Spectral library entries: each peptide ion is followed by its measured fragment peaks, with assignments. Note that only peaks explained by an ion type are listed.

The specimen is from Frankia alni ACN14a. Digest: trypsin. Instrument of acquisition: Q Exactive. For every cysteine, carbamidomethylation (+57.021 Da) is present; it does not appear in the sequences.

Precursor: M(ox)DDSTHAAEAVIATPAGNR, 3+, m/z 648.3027
157.134;365 (internal IA-CO)
169.097;535 (internal PA)
173.092;477 (internal AT)
175.119;836 (y1)
185.129;688 (internal IA)
257.640;2624 (y5^2)
263.070;401 (b2)
308.164;525 (y6^2)
334.678;560 (y7-H2O^2)
346.184;631 (y3)
387.640;348 (b7^2)
391.220;513 (y8-H2O^2)
417.220;1149 (y4)
423.157;686 (b8^2)
487.680;2707 (b9^2)
497.247;813 (y5-NH3)
514.273;9999 (y5)
523.199;5746 (b10^2)
572.731;867 (b11^2)
615.322;4765 (y6)
668.352;1650 (y7-H2O)
686.358;6591 (y7)
703.236;448 (b6)
774.271;889 (b7)
781.437;1194 (y8-H2O)
799.443;3571 (y8)
845.314;726 (b8)
898.510;442 (y9)
910.355;354 (b9-CH4SO)
974.353;1905 (b9)
1045.388;5927 (b10)
1144.459;4668 (b11)
Conf.: high, 99%

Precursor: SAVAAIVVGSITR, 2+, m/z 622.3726
86.097;3415 (imm. L/I)
131.082;1066 (a2)
143.118;1186 (internal AV-CO)
157.134;570 (internal AI-CO)
159.077;3498 (b2)
171.113;1609 (internal AV)
175.119;2473 (y1)
185.129;516 (internal AI)
185.165;771 (internal IV-CO)
187.145;765 (internal IT-CO)
197.129;530 (internal IT-H2O)
213.159;644 (internal IV)
215.140;489 (internal IT)
240.135;607 (b3-H2O)
242.150;1587 (internal AVA)
256.166;750 (internal AAI)
258.145;5292 (b3)
259.144;807 (y2-NH3)
276.167;494 (y2)
311.172;1416 (b4-H2O)
329.182;2629 (b4)
372.224;1499 (y3-NH3)
382.209;2184 (b5-H2O)
389.249;423 (y3)
400.219;4345 (b5)
476.283;1708 (y4)
485.295;548 (y10-NH3^2)
495.293;831 (b6-H2O)
513.305;1759 (b6)
533.305;6611 (y5)
612.369;601 (b7)
632.373;5908 (y6)
731.442;9999 (y7)
844.527;6454 (y8)
915.563;4997 (y9)
986.601;4780 (y10)
1085.669;538 (y11)
Conf.: high, 99%

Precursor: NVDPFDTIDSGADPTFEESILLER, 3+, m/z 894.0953
185.092;962 (internal DP-CO)
186.124;5048 (a2)
197.093;1094 (b2-NH3)
199.108;1666 (internal PT)
201.124;1077 (internal SI)
213.087;1083 (internal DP)
214.119;4309 (b2)
249.124;1459 (internal TF)
277.118;1592 (internal FE)
304.162;2993 (y2)
329.145;2590 (b3)
331.124;1134 (internal DSGA)
360.156;5097 (internal DPF)
417.247;4553 (y3)
461.203;2020 (internal PFDT)
475.186;1711 (internal DPFD)
530.331;6142 (y4)
574.289;972 (internal PFDTI)
604.263;998 (internal PTFEE)
643.415;2253 (y5)
667.356;3623 (y11^2)
688.299;1113 (b6)
689.314;2021 (internal PFDTID)
730.449;6025 (y6)
771.329;1005 (b7-H2O)
789.343;2685 (b7)
859.492;7021 (y7)
884.409;1568 (b8-H2O)
902.427;3095 (b8)
970.531;1116 (y8-H2O)
988.533;9023 (y8)
1135.604;7094 (y9)
1236.651;3391 (y10)
1315.696;2494 (y11-H2O)
1333.702;9999 (y11)
1448.728;2048 (y12)
1778.858;945 (y16)
Conf.: high, 99%

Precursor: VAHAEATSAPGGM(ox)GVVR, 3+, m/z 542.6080
175.119;2509 (y1)
308.169;1290 (b3)
379.208;996 (b4)
394.708;9999 (y8^2)
430.281;1005 (y4)
508.252;1342 (b5)
570.336;970 (y6-CH4SO)
627.359;3082 (y7-CH4SO)
634.337;1011 (y6)
662.323;855 (b7-H2O)
680.334;810 (b7)
691.358;3878 (y7)
724.410;5472 (y8-CH4SO)
749.360;1921 (b8-H2O)
767.368;1040 (b8)
788.409;4493 (y8)
820.402;1323 (b9-H2O)
Conf.: high, 99%

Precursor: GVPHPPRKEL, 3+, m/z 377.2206
86.097;814 (imm. L/I)
110.072;1878 (imm. H)
129.102;9999 (a2)
157.097;1316 (b2)
207.124;1742 (internal PH-CO)
235.119;8544 (internal PH)
325.191;828 (y8^3)
351.216;217 (internal PPR)
370.227;2749 (y6^2)
438.757;1339 (y7^2)
487.282;673 (y8^2)
545.344;189 (y4)
608.352;210 (internal PPRKE)
642.396;837 (y5)
722.425;337 (y6-NH3)
739.446;8900 (y6)
Conf.: high, 99%

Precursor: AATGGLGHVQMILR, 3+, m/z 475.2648
104.053;2588 (imm. M)
110.072;5009 (imm. H)
115.087;9330 (a2)
131.082;1279 (internal TG-CO)
143.082;6205 (b2)
143.118;3757 (internal GL-CO)
158.093;1282 (y1-NH3)
159.076;1485 (internal TG)
171.112;1537 (internal GL)
175.119;9999 (y1)
195.089;1921 (internal GH)
216.098;2256 (internal TGG)
217.137;5790 (internal MI-CO)
245.132;1693 (internal MI)
288.203;1885 (y2)
401.287;1520 (y3)
448.761;4770 (y7^2)
477.270;4414 (y8^2)
532.331;4116 (y4)
533.815;1847 (y9^2)
562.327;3867 (y10^2)
590.835;8085 (y11^2)
641.361;3918 (y12^2)
660.387;8661 (y5)
759.455;7748 (y6)
896.516;1987 (y7)
953.536;4609 (y8)
Conf.: high, 99%